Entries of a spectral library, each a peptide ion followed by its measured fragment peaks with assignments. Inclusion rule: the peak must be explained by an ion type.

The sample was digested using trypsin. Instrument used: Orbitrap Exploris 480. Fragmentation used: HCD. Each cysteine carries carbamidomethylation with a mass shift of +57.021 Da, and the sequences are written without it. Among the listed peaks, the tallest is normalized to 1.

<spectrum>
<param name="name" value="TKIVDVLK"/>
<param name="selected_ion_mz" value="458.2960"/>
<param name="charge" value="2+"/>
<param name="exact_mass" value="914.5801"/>
<mass_to_charge>129.1022 130.0863 147.1126 212.1391 230.1496 260.1964 314.1717 328.1874 343.2339 359.2651 399.2611 407.7728 427.2558 573.3609 656.3990 686.4449</mass_to_charge>
<intensity>1.00 0.12 0.23 0.06 0.17 0.08 0.04 0.07 0.06 0.06 0.07 0.07 0.08 0.18 0.03 0.54</intensity>
<annotation>"y1-H2O" "y1-NH3" "y1" "b2-H2O" "b2" "y2" "internal VDV" "internal IVD" "b3" "y3" "y7-NH3^2" "y7^2" "internal IVDV" "y5" "b6" "y6"</annotation>
</spectrum>
Match probability: 99%